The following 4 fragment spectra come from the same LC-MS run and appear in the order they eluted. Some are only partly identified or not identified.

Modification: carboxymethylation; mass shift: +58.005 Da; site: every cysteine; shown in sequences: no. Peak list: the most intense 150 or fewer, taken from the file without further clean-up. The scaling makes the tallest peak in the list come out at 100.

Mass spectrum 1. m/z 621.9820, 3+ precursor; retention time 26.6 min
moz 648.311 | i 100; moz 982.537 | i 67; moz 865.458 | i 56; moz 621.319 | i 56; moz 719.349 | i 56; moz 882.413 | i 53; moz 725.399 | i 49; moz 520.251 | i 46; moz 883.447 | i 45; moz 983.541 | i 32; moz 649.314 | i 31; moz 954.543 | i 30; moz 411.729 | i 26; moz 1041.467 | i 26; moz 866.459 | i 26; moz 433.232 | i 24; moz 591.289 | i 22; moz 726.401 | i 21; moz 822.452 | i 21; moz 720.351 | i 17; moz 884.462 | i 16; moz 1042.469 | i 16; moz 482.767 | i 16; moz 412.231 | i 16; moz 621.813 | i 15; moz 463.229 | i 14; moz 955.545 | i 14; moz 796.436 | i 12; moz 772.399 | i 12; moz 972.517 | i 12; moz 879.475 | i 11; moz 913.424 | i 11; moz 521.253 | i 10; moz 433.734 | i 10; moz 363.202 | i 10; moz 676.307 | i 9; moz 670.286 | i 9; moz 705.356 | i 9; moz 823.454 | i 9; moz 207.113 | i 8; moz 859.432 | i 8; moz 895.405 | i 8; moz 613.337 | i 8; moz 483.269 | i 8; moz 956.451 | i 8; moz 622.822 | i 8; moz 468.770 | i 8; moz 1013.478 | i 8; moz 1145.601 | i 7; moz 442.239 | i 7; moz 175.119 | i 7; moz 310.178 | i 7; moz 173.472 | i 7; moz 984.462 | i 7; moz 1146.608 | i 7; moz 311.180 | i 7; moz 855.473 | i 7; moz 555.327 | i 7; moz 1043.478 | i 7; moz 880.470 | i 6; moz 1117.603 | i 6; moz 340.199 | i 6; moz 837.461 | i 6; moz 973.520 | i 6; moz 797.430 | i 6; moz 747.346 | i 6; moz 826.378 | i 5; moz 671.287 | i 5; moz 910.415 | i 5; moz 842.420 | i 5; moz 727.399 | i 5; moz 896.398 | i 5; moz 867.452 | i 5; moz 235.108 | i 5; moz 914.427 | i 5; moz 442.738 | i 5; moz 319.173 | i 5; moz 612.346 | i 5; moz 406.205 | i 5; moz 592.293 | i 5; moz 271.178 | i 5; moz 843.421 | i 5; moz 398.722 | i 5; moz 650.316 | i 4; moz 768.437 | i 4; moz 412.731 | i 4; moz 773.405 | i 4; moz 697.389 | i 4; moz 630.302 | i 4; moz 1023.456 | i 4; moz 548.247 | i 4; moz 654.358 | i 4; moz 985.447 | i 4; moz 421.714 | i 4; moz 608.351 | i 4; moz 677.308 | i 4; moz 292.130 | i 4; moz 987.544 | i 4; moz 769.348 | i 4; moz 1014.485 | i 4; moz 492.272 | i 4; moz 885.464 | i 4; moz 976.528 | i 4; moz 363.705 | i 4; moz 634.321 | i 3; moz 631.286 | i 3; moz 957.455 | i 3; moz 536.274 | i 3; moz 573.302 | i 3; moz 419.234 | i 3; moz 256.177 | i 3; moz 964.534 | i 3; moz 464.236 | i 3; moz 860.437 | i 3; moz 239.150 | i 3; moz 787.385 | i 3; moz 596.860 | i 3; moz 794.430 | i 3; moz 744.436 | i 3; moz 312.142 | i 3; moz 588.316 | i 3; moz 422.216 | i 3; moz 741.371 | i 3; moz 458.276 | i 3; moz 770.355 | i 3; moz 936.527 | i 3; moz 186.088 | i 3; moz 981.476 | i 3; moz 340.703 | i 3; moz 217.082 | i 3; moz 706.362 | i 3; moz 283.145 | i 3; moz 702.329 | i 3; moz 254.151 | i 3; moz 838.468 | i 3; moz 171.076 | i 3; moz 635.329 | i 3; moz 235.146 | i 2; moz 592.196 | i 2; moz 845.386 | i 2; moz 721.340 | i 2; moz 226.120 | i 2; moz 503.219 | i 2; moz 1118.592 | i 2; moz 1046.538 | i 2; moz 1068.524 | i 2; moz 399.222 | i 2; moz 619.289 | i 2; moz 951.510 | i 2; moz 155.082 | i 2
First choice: VRPVS[+27.9949]SAASVYAGAGGSGSR 0.40; alternatively VRPVSS[+27.9949]AASVYAGAGGSGSR 0.40
Localization is not certain.
Observed mass: 1862.924 Da
Assignments, taking the likeliest candidate: 175.119 [y1+], 319.173 [y3+], 406.205 [y4+], 463.229 [y5+], 520.251 [y6+], 591.289 [y7+], 648.311 [y8+], 719.349 [y9+], 882.413 [y10+], 981.476 [y11+], 1068.524 [y12+], 256.177 [b2+], 654.358 [b6+], 725.399 [b7+], 363.202 [b7++], 796.436 [b8+], 398.722 [b8++], 442.239 [b9++], 982.537 [b10+], 1145.601 [b11+], 573.302 [b11++], 503.219 [y6-NH3+], 630.302 [y8-H2O+], 631.286 [y8-NH3+], 702.329 [y9-NH3+], 747.346 [y17-H2O++], 239.150 [b2-NH3+], 865.458 [b9-H2O+], 433.232 [b9-H2O++], 964.534 [b10-H2O+], 482.767 [b10-H2O++], 768.437 [a8+], 954.543 [a10+], 1117.603 [a11+], 186.088 [GAG internal], 207.113 [YA-CO internal], 235.108 [YA internal], 292.130 [YAG internal], 363.705 [b7++ 13C], 399.222 [b8++ 13C], 433.734 [b9-H2O++ 13C], 442.738 [b9++ 13C], 464.236 [y5+ 13C], 483.269 [b10-H2O++ 13C], 521.253 [y6+ 13C], 592.293 [y7+ 13C], 649.314 [y8+ 13C], 650.316 [y8+ 13C2], 720.351 [y9+ 13C], 726.401 [b7+ 13C], 727.399 [b7+ 13C2], 866.459 [b9-H2O+ 13C], 955.545 [a10+ 13C], 983.541 [b10+ 13C], 1146.608 [b11+ 13C]

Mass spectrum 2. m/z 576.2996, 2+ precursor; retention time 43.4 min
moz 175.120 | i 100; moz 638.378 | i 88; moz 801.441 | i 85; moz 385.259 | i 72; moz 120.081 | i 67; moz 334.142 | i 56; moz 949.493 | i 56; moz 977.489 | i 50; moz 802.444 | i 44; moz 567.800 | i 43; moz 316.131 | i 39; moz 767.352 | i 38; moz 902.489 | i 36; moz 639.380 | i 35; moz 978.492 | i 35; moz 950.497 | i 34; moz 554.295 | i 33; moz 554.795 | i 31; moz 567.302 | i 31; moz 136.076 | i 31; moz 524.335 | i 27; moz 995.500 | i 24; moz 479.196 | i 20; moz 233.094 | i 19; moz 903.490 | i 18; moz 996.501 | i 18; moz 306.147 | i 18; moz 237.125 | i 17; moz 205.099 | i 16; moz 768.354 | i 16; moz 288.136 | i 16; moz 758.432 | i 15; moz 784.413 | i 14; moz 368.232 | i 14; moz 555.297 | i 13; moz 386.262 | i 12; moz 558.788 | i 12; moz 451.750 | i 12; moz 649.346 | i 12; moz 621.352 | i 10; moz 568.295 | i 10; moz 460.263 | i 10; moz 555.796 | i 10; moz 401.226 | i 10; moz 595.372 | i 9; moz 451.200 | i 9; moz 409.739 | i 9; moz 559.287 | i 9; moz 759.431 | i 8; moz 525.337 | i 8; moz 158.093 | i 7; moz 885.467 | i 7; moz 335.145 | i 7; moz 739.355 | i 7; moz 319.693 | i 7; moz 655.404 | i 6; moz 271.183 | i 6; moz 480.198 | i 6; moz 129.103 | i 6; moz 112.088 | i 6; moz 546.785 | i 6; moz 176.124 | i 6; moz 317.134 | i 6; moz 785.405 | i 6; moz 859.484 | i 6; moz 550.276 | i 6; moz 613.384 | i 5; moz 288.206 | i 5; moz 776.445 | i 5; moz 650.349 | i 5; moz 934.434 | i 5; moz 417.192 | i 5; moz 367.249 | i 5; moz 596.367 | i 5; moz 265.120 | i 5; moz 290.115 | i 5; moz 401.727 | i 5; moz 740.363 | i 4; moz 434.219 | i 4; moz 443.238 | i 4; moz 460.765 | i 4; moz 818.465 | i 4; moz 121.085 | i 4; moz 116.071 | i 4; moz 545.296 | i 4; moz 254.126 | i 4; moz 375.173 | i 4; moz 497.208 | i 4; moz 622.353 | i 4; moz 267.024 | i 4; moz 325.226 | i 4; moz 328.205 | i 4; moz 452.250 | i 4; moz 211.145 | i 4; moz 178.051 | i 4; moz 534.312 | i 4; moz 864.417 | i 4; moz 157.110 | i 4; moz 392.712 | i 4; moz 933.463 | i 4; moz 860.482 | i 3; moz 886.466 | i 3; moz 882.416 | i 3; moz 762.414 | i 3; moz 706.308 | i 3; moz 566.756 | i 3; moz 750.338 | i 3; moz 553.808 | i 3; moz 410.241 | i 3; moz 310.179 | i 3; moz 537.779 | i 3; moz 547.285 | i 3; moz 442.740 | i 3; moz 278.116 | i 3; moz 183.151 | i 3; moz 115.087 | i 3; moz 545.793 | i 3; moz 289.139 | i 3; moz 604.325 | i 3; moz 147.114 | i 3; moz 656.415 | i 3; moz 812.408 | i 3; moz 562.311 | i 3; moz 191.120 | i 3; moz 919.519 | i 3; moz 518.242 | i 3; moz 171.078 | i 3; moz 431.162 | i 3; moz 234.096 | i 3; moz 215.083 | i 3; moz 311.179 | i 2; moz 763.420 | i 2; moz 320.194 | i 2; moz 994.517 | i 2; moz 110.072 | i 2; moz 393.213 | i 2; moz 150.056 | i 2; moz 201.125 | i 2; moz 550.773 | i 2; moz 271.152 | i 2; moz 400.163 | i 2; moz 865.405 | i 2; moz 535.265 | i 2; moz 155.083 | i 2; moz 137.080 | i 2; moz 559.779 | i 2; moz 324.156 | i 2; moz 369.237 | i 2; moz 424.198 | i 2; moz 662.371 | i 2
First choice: [+27.9949]-GFTYNRPLR 0.90
Elemental formula: C52H78N16O14; Observed mass: 1150.585 Da
Assignments: 175.120 [y1+], 288.206 [y2+], 385.259 [y3+], 271.183 [y4++], 655.404 [y5+], 328.205 [y5++], 818.465 [y6+], 409.739 [y6++], 919.519 [y7+], 460.263 [y7++], 233.094 [b2+], 334.142 [b3+], 497.208 [b4+], 767.352 [b6+], 977.489 [b8+], 157.110 [y1-H2O+], 158.093 [y1-NH3+], 367.249 [y3-H2O+], 368.232 [y3-NH3+], 524.335 [y4-NH3+], 638.378 [y5-NH3+], 319.693 [y5-NH3++], 801.441 [y6-NH3+], 401.226 [y6-NH3++], 902.489 [y7-NH3+], 451.750 [y7-NH3++], 215.083 [b2-H2O+], 316.131 [b3-H2O+], 479.196 [b4-H2O+], 375.173 [b6-H2O++], 424.198 [b7-NH3++], 205.099 [a2+], 306.147 [a3+], 739.355 [a6+], 949.493 [a8+], 567.302 [precursor-H2O++], 183.151 [PL-CO internal], 211.145 [PL internal], 237.125 [TY-CO internal], 265.120 [TY internal], 271.152 [NR internal], 278.116 [YN internal], 434.219 [YNR internal], 535.265 [TYNR internal], 112.088 [imm R-NH3], 120.081 [imm F], 136.076 [imm Y], 121.085 [imm F 13C], 137.080 [imm Y 13C], 176.124 [y1+ 13C], 234.096 [b2+ 13C], 317.134 [b3-H2O+ 13C], 320.194 [y5-NH3++ 13C], 335.145 [b3+ 13C], 369.237 [y3-NH3+ 13C], 386.262 [y3+ 13C], 401.727 [y6-NH3++ 13C], 410.241 [y6++ 13C], 452.250 [y7-NH3++ 13C], 460.765 [y7++ 13C], 480.198 [b4-H2O+ 13C], 525.337 [y4-NH3+ 13C], 567.800 [precursor-H2O++ 13C], 639.380 [y5-NH3+ 13C], 740.363 [a6+ 13C], 768.354 [b6+ 13C], 802.444 [y6-NH3+ 13C], 903.490 [y7-NH3+ 13C], 950.497 [a8+ 13C], 978.492 [b8+ 13C]

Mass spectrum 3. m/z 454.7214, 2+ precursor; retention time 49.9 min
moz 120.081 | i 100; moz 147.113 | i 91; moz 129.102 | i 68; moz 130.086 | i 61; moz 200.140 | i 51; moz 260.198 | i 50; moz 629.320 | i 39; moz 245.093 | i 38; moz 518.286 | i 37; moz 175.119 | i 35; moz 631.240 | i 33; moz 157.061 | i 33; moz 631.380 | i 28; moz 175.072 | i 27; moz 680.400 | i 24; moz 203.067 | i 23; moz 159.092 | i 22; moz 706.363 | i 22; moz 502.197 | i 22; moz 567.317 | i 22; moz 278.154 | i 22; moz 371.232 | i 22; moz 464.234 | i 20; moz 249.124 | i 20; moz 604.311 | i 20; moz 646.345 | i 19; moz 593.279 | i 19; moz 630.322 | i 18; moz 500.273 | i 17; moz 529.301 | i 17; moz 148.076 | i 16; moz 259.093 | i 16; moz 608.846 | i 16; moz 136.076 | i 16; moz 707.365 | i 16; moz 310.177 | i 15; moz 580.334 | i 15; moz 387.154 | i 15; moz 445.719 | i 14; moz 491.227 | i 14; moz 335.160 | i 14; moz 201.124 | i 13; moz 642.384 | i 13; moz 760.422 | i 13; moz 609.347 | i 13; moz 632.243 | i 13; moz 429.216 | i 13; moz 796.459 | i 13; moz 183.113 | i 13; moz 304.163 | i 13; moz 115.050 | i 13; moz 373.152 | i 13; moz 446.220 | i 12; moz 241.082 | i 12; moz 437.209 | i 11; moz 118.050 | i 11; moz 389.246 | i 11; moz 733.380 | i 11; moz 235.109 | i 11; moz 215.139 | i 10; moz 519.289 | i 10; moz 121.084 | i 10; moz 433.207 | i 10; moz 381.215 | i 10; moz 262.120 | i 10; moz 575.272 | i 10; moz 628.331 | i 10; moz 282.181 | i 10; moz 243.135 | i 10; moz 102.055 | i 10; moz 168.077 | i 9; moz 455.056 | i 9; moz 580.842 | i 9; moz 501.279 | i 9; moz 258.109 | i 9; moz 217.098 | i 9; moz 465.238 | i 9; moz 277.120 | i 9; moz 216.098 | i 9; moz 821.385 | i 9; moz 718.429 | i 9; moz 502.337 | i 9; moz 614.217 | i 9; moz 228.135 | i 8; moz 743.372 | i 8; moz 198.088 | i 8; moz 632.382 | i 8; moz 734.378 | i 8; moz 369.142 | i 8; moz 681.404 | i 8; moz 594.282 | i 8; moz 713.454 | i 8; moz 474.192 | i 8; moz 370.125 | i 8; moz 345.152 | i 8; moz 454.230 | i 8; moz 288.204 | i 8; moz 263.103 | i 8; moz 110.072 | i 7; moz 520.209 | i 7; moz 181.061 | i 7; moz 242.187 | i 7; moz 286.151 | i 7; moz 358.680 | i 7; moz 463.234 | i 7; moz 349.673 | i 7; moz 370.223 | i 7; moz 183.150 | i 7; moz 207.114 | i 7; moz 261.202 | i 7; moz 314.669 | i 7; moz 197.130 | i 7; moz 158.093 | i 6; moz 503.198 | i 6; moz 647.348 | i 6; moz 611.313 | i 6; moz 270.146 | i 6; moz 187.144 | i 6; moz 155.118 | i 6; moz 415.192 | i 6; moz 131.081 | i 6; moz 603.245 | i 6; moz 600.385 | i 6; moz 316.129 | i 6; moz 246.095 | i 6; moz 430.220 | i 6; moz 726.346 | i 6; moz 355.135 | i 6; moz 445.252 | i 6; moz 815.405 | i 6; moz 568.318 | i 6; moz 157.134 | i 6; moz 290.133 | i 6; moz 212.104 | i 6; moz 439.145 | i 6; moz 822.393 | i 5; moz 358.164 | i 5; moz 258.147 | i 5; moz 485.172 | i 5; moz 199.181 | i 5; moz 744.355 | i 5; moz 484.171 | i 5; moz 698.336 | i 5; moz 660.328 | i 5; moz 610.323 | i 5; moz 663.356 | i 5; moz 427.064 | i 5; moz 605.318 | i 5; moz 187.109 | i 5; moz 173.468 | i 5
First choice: [+27.9949]-FSQEEIK 0.85
Elemental formula: C40H61N9O15; Observed mass: 907.428 Da
Assignments: 147.113 [y1+], 260.198 [y2+], 389.246 [y3+], 518.286 [y4+], 646.345 [y5+], 733.380 [y6+], 263.103 [b2+], 520.209 [b4+], 129.102 [y1-H2O+], 130.086 [y1-NH3+], 242.187 [y2-H2O+], 371.232 [y3-H2O+], 500.273 [y4-H2O+], 628.331 [y5-H2O+], 629.320 [y5-NH3+], 314.669 [y5-H2O++], 358.680 [y6-NH3++], 245.093 [b2-H2O+], 373.152 [b3-H2O+], 502.197 [b4-H2O+], 631.240 [b5-H2O+], 148.076 [a1+], 235.109 [a2+], 445.719 [precursor-H2O++], 369.142 [QEE-H2O internal], 387.154 [QEE internal], 102.055 [imm E], 120.081 [imm F], 121.084 [imm F 13C], 246.095 [b2-H2O+ 13C], 261.202 [y2+ 13C], 446.220 [precursor-H2O++ 13C], 501.279 [y4-H2O+ 13C], 503.198 [b4-H2O+ 13C], 519.289 [y4+ 13C], 630.322 [y5-NH3+ 13C], 632.243 [b5-H2O+ 13C], 647.348 [y5+ 13C], 734.378 [y6+ 13C]

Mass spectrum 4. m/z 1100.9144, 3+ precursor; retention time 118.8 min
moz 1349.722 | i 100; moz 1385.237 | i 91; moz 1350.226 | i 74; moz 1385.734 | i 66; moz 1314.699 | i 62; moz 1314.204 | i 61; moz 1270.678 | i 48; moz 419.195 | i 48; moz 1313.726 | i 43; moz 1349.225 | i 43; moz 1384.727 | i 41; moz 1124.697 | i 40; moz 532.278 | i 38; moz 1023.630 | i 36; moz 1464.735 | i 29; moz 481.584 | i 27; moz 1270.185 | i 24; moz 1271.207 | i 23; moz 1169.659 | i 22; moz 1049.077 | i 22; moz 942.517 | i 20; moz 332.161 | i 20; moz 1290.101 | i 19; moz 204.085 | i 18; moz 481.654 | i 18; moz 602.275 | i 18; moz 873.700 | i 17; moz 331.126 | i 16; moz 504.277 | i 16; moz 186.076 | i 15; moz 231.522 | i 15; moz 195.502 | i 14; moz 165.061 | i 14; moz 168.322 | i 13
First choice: DVFGLAASSDQLNVISCQ[+0.9840]GLVTPGRPGISLVK 0.50; alternatively DVFGLAASSDQLN[+0.9840]VISCQGLVTPGRPGISLVK 0.30
Localization is not certain.
Observed mass: 3299.721 Da
Assignments, taking the likeliest candidate: 1023.630 [y10+], 1124.697 [y11+], 942.517 [y18++], 1049.077 [y20++], 1169.659 [y22++], 1270.678 [y24++], 1314.204 [y25++], 1349.722 [y26++], 1385.237 [y27++], 419.195 [b4+], 532.278 [b5+], 331.126 [SDQ internal], 1314.699 [y25++ 13C], 1350.226 [y26++ 13C], 1385.734 [y27++ 13C]

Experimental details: Organism: Sus scrofa. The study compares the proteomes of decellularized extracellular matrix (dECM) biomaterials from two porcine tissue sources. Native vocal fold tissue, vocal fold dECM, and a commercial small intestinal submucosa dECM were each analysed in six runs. Sample details: material: vocal fold; treatment: decellularized. Peptides were produced with trypsin as the protease. The data come from Orbitrap Fusion.